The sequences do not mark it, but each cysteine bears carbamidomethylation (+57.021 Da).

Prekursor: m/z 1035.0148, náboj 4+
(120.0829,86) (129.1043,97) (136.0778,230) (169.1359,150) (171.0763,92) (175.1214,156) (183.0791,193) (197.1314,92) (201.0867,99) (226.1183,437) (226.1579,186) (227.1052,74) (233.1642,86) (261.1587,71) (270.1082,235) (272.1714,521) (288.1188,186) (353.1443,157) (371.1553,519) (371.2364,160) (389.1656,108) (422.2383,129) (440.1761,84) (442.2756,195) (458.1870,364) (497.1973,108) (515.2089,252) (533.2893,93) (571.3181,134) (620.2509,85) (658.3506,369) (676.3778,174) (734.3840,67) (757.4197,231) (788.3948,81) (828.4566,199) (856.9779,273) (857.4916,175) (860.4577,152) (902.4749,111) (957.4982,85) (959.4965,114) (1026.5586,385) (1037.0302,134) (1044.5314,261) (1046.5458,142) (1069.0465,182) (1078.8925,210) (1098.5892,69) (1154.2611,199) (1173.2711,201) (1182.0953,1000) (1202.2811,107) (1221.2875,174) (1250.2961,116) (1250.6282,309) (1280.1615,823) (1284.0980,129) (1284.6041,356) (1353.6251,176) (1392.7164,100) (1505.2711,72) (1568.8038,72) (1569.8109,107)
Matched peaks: 175.1214 is y1, 272.1714 is y2, 371.2364 is y3, 442.2756 is y4, 571.3181 is y5, 658.3506 is y6, 757.4197 is y7, 828.4566 is y8, 957.4982 is y9, 1044.5314 is y10, 1069.0465 is y20^2, 1182.0953 is y22^2, 788.3948 is y22^3, 1280.1615 is y24^2, 1392.7164 is y26^2, 1505.2711 is y28^2, 1046.5458 is y29^3, 1078.8925 is y30^3, 1154.2611 is y32^3, 1173.2711 is y33^3, 1202.2811 is y34^3, 1221.2875 is y35^3, 1250.2961 is y36^3, 201.0867 is b2, 288.1188 is b3, 389.1656 is b4, 620.2509 is b7, 1353.6251 is b14, 183.0791 is b2-H2O, 270.1082 is b3-H2O, 371.1553 is b4-H2O, 458.1870 is b5-H2O, 515.2089 is b6-H2O, 226.1183 is int PQ, 422.2383 is int PQPV, 676.3778 is int PKPQPQ, 1250.6282 is y36^3 iso1
Rank 1: (+42.01)-SASTSGSGPEPKPQPQPVPEPERGPLSEQVSEAVSEAVPR (almost certain)
Mods: acetylation on the N-terminus
Precursor mass error: +0.1 ppm
Matched intensity: 71%
Protein: Oxysterol-binding protein 2 (OSBP2, Q969R2)

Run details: The sample was sourced from Homo sapiens. Recorded for this sample: material: ejaculated spermatozoa. Fragmentation was done with HCD.